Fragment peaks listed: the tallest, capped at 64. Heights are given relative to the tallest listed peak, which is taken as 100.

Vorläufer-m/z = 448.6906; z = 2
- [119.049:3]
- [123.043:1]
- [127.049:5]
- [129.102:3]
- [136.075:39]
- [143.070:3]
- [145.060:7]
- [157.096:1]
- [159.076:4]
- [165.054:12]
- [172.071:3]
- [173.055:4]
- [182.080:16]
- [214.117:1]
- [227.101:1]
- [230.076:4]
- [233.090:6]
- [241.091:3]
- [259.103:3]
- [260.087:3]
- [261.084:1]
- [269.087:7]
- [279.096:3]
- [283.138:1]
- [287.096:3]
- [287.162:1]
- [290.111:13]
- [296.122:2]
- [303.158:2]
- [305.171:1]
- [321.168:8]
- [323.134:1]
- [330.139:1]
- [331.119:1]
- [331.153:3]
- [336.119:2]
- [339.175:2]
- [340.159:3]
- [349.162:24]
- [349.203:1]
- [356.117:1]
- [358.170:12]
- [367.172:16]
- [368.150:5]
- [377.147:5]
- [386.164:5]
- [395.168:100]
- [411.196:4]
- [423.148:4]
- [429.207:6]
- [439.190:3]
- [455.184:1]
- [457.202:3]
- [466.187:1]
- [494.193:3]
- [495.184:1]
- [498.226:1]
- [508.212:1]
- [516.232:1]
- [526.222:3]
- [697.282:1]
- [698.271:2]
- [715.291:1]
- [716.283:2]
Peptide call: GN[+0.9840]GGVASGNY (probable, 95%)
Mods: deamidation on N2; Theoretical neutral mass: 895.3672 Da; Precursor mass error: -0.6 ppm; Intensity explained: 36%; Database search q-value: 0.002; Taxon: Vibrio cholerae; Neutral mass: 895.367 Da; Residues the ladder does not order: G1-N2, S7-G8
Matched peaks:
182.08 y1+
296.12 y2+
173.06 b2+
230.08 b3+
287.10 b4+
386.16 b5+
457.20 b6+
715.29 b9+
279.10 y2-NH3+
336.12 y3-NH3+
423.15 y4-NH3+
269.09 b4-H2O+
368.15 b5-H2O+
439.19 b6-H2O+
526.22 b7-H2O+
697.28 b9-H2O+
698.27 b9-NH3+
145.06 a2+
259.10 a4+
358.17 a5+
429.21 a6+
214.12 internal-GGV
330.14 internal-ASGN
136.08 immonium Y

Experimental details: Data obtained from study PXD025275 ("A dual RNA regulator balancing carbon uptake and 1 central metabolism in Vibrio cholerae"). The sample was prepared from Vibrio cholerae O1 biovar El Tor str. N16961. Conditions of this sample: material: cell lysate immunoprecipitate; genotype: wild type with empty vector control; treatment: anti-FLAG pull-down; medium: LB; time: mid-log phase. Proteolysis: trypsin. MS/MS on Q Exactive Plus, fragmentation by HCD.